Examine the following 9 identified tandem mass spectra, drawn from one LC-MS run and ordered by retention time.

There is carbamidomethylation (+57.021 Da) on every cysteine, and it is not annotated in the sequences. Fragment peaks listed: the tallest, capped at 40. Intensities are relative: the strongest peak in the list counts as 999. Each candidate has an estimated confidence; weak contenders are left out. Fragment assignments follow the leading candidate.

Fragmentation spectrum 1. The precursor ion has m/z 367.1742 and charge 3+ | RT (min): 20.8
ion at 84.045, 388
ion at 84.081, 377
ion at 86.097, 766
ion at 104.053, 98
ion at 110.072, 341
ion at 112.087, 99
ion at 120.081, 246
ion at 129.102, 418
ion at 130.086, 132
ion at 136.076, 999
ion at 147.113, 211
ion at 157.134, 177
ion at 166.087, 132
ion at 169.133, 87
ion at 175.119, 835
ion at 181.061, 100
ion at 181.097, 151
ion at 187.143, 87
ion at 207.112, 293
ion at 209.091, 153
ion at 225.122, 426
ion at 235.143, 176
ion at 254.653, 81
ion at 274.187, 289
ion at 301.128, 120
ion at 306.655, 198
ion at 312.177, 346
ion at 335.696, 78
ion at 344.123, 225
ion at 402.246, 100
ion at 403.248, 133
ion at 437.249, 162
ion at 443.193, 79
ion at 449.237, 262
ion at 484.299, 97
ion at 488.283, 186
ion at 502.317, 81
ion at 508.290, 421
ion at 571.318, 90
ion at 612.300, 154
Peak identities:
ion	m/z
y1	175.119
y2	312.177
y3	449.237
y3++	225.122
y4	612.300
y4++	306.655
a1	84.045
internal-YH	301.128
imm. H	110.072
imm. R-NH3	112.087
imm. Y	136.076
Match: [Gln->pyro-Glu]-QNYVYHHR
Assignment confidence: 0.95
Lower-ranked matches: none
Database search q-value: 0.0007; Measured neutral mass: 1098.501 Da; Order taken from the database: Q1-V4

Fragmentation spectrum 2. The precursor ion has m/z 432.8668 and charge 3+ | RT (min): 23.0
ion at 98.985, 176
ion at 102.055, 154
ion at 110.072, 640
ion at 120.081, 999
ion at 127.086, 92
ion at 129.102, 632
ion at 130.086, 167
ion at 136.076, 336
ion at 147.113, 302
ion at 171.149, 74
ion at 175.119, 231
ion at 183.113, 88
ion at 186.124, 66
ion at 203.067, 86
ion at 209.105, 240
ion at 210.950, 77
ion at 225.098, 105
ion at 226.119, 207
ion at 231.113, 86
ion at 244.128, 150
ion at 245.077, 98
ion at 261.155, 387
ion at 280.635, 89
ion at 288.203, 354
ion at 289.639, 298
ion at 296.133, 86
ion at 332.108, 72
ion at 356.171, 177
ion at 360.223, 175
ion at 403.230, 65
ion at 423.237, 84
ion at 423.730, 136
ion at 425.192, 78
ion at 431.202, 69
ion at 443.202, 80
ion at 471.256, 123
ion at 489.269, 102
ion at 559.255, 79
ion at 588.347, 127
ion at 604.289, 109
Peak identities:
ion	m/z
y1	147.113
y2	261.155
y3	360.223
y4	489.269
y5	604.289
b3	356.171
b4	443.202
y1-H2O	129.102
y1-NH3	130.086
y2-NH3	244.128
y4-H2O	471.256
b4-H2O	425.192
internal-SD	203.067
internal-AH	209.105
internal-HS	225.098
internal-DE	245.077
internal-AHS	296.133
internal-SDE	332.108
imm. E	102.055
imm. H	110.072
imm. F	120.081
imm. Y	136.076
Match: FAHSYSDEVNK
Assignment confidence: 0.99
Lower-ranked matches: none
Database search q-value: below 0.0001; Measured neutral mass: 1295.579 Da; Order taken from the database: F1-H3, Y5-S6

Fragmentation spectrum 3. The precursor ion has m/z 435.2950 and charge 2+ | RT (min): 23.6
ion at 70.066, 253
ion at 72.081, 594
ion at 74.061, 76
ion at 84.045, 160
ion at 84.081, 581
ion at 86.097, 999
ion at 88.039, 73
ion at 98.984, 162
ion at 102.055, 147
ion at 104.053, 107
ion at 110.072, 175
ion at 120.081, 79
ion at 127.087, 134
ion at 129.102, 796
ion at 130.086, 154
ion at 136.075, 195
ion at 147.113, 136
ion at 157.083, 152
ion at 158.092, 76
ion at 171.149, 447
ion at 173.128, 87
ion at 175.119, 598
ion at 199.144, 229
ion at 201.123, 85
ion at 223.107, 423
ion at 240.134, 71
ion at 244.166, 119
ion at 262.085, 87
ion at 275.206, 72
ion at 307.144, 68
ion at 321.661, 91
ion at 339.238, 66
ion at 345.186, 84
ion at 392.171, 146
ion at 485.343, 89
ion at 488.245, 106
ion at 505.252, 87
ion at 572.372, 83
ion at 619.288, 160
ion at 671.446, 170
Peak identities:
ion	m/z
y1	147.113
y2	275.206
y4	485.343
y5	572.372
y6	671.446
b2	199.144
y1-H2O	129.102
y1-NH3	130.086
a2	171.149
internal-PLK	339.238
imm. P	70.066
imm. V	72.081
imm. K-NH3	84.081
imm. L/I	86.097
Match: VVVSPLKK
Assignment confidence: 0.99
Lower-ranked matches: none
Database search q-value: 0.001; Measured neutral mass: 868.575 Da; Order taken from the database: P5-L6

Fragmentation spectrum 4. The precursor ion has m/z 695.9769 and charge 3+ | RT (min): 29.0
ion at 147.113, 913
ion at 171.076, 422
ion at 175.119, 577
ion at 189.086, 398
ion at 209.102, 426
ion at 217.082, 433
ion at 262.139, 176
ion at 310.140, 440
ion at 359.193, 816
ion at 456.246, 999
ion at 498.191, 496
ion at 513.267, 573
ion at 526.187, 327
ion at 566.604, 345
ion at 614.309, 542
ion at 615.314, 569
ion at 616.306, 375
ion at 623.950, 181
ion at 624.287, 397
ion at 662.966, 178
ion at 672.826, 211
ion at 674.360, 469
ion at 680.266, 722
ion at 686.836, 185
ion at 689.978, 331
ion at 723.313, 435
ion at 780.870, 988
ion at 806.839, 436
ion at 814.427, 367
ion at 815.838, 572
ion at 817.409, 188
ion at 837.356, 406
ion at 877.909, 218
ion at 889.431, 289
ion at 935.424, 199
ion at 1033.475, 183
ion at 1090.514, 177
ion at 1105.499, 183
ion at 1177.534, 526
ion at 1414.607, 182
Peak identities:
ion	m/z
y1	147.113
y2	262.139
y3	359.193
y4	456.246
y5	513.267
y6	614.309
y8	814.427
y11++	615.314
y12++	672.826
y14++	780.870
y16++	877.909
y17++	935.424
y17+++	623.950
b2	217.082
b5	526.187
b12++	680.266
b15++	815.838
b9-H2O++	498.191
b15-H2O++	806.839
a2	189.086
prec-H2O+++	689.978
internal-PPD	310.140
y17+++ M+1	624.287
Match: TDDGHSEDRVCSITGPPDK
Assignment confidence: 0.99
Lower-ranked matches: none
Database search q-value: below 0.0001; Measured neutral mass: 2084.909 Da; Order taken from the database: T1-D2, G4-H5, S6-E7, R9-C11

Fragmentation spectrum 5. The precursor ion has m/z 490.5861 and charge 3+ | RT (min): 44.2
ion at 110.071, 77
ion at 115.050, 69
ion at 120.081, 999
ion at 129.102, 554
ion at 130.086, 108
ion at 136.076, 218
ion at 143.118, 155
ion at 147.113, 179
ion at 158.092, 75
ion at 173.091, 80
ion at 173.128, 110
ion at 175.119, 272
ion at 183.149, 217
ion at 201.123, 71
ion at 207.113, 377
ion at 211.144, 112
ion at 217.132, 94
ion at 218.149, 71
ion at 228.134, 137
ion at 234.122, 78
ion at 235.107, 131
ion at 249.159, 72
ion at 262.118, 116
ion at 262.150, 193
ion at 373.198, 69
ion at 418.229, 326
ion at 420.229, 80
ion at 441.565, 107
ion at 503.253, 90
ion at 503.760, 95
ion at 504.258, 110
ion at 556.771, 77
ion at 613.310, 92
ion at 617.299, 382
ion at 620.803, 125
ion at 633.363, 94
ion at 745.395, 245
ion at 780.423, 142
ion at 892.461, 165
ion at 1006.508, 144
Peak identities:
ion	m/z
y1	147.113
y4	418.229
y6	633.363
y7	780.423
y10++	556.771
y11++	613.310
y12+++	441.565
y1-H2O	129.102
y1-NH3	130.086
a2	217.132
imm. F	120.081
Match: FPLNAM[Oxidation]FSKPSSK
Assignment confidence: 0.99
Lower-ranked matches: none
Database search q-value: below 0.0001; Measured neutral mass: 1468.736 Da; Order taken from the database: N4-M6, S8-K9, P10-S12

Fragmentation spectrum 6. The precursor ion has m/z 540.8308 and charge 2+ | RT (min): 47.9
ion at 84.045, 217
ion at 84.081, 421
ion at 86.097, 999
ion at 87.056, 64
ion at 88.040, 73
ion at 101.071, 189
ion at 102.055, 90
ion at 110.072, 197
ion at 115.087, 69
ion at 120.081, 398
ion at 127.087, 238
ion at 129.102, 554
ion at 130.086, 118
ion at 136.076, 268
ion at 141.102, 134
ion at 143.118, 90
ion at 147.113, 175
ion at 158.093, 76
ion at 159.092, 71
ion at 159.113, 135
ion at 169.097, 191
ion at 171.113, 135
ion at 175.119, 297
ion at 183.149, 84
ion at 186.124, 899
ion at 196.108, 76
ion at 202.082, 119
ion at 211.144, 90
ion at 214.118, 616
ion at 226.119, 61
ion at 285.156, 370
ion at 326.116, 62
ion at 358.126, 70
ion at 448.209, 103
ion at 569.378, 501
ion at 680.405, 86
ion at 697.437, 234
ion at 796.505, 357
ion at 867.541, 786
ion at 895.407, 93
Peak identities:
ion	m/z
y1	175.119
y5	569.378
y6	697.437
y7	796.505
y8	867.541
b2	214.118
b3	285.156
y1-NH3	158.093
y6-NH3	680.405
b2-H2O	196.108
a1	87.056
a2	186.124
internal-VA-CO	143.118
internal-VA	171.113
internal-PI-CO	183.149
internal-PI	211.144
internal-QP	226.119
imm. Q-NH3	84.045
imm. L/I	86.097
imm. Q	101.071
Match: NVAVQPILAR
Assignment confidence: 0.99
Lower-ranked matches: none
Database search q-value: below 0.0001; Measured neutral mass: 1079.647 Da; Order taken from the database: N1-V2, P6-A9

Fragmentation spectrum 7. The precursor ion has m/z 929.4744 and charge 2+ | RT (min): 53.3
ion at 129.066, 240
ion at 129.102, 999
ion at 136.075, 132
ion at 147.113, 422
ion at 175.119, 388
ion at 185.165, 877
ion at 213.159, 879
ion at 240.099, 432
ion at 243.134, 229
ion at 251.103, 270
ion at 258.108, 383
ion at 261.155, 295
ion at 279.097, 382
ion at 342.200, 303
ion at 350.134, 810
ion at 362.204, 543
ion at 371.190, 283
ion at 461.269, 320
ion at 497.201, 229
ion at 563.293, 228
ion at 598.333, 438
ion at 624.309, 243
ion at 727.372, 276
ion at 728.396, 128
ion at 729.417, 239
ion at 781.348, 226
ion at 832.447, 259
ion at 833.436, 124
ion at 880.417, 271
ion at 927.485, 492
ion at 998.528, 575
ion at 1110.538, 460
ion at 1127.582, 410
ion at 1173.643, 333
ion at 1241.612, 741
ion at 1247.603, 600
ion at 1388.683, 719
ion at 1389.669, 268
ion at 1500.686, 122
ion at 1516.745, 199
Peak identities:
ion	m/z
y1	147.113
y2	261.155
y3	362.204
y4	461.269
y5	598.333
y6	727.372
y8	927.485
y9	998.528
y10	1127.582
y11	1241.612
y12	1388.683
y13	1516.745
b2	213.159
b3	342.200
y1-H2O	129.102
y10-NH3	1110.538
a2	185.165
internal-EQ-H2O	240.099
internal-LE	243.134
internal-EQ	258.108
internal-LEQ	371.190
Match: VLEQFNEASLEHVTNK
Assignment confidence: 0.99
Lower-ranked matches: none
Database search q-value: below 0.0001; Measured neutral mass: 1856.934 Da; Order taken from the database: V1-L2, S9-L10

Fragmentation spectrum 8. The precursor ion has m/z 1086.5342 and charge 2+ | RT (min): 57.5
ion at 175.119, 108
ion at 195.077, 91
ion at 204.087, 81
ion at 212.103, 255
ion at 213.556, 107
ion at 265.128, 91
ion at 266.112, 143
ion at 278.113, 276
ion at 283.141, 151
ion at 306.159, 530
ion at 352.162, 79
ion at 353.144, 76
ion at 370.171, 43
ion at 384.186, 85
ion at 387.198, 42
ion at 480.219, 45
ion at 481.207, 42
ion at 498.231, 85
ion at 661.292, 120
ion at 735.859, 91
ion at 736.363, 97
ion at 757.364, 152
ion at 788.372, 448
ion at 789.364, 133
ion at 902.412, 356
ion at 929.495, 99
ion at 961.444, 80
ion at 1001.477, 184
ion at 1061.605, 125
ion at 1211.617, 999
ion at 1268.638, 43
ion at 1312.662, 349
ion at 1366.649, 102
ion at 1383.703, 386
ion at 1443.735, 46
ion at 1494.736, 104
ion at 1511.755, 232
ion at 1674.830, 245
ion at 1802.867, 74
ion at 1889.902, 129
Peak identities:
ion	m/z
y1	175.119
y2	306.159
y8	788.372
y9	902.412
y10	1001.477
y12	1211.617
y13	1312.662
y14	1383.703
y15	1511.755
y16	1674.830
y17	1802.867
y18	1889.902
b2	212.103
b3	283.141
b4	370.171
b5	498.231
b6	661.292
b9	961.444
y15-NH3	1494.736
b2-NH3	195.077
b3-H2O	265.128
b3-NH3	266.112
b4-H2O	352.162
b4-NH3	353.144
b5-H2O	480.219
b5-NH3	481.207
internal-PASQ	384.186
Match: NPASQYQATPIVNPGGGVDMR
Assignment confidence: 0.99
Lower-ranked matches: none
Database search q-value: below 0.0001; Measured neutral mass: 2171.054 Da; Order taken from the database: N1-P2, P10-I11, P14-D19

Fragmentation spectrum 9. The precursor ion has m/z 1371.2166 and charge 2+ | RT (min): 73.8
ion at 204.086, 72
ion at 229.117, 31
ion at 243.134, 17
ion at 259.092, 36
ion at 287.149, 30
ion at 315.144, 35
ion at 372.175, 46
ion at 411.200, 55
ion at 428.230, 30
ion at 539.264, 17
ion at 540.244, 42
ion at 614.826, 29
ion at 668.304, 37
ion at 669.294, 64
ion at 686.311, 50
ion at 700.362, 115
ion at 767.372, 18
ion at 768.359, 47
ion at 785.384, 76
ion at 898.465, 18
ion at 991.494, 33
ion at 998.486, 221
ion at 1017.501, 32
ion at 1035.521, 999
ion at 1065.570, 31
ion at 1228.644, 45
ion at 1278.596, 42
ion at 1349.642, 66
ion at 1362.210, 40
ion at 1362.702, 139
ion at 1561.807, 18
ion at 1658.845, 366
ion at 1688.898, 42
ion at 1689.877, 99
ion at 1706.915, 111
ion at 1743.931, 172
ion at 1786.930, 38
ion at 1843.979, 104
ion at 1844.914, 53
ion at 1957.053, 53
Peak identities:
ion	m/z
y6	700.362
y9	1035.521
y12	1278.596
y13	1349.642
y15	1561.807
y16	1658.845
y17	1786.930
y18	1843.979
y19	1957.053
b2	315.144
b3	428.230
b5	686.311
b6	785.384
b7	898.465
b16	1706.915
y9-H2O	1017.501
b3-NH3	411.200
b4-H2O	539.264
b4-NH3	540.244
b5-H2O	668.304
b5-NH3	669.294
b6-H2O	767.372
b6-NH3	768.359
b9-H2O	1065.570
b16-H2O	1688.898
b16-NH3	1689.877
a2	287.149
prec-H2O++	1362.210
prec-NH3++	1362.702
internal-EV	229.117
internal-IE	243.134
internal-EE	259.092
internal-IEE	372.175
Match: QWIEEVLGKPLVAGADPHTPLGEER
Assignment confidence: 0.99
Lower-ranked matches: none
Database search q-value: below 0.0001; Measured neutral mass: 2740.419 Da; Order taken from the database: Q1-W2, L11-V12, G14-D16, P17-T19, P20-R25

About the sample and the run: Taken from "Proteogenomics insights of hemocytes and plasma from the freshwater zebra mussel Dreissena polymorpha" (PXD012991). The origin of the sample is Dreissena polymorpha. Digestion enzyme: trypsin. Instrument for these spectra: Q Exactive.